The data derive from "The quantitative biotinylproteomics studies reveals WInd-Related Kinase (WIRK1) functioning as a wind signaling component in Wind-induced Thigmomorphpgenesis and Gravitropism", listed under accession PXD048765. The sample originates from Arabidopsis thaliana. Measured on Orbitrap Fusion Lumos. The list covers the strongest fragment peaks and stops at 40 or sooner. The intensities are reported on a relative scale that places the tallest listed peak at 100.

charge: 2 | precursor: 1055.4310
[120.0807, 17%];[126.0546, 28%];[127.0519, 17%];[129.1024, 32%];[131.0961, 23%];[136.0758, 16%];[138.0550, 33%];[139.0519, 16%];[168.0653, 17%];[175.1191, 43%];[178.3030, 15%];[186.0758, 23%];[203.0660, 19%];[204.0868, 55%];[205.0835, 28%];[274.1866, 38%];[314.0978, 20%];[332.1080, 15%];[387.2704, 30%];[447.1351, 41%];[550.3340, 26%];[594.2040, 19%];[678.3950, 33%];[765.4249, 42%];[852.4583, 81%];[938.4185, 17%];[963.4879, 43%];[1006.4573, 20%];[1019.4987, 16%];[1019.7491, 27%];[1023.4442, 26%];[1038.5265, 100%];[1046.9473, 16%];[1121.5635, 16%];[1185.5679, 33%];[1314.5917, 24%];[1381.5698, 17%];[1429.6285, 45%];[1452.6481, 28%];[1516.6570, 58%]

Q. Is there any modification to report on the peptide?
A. Yes, it is modified: oxidation on M9.

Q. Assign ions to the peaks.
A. 175.1191 [y1+ +R], 274.1866 [y2+ +V], 387.2704 [y3+ +I], 550.3340 [y4+ +Y], 678.3950 [y6+ +GA], 765.4249 [y7+ +S], 852.4583 [y8+ +S], 1038.5265 [y10+ +GE], 1185.5679 [y11+ +M[Oxidation]], 1314.5917 [y12+ +E], 1429.6285 [y13+ +D], 1516.6570 [y14+ +S], 203.0660 [b2+ +DS], 332.1080 [b3+ +E], 447.1351 [b4+ +D], 594.2040 [b5+ +F], 963.4879 [y9-H2O+], 1121.5635 [y11-CH4SO+], 1452.6481 [y14-CH4SO+], 314.0978 [b3-H2O+], 1023.4442 [parent-CH4SO++], 120.0807 [immonium F], 136.0758 [immonium Y]

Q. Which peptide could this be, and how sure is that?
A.
1. DSEDFSDEM[Oxidation]GESSGAYIVR	0.99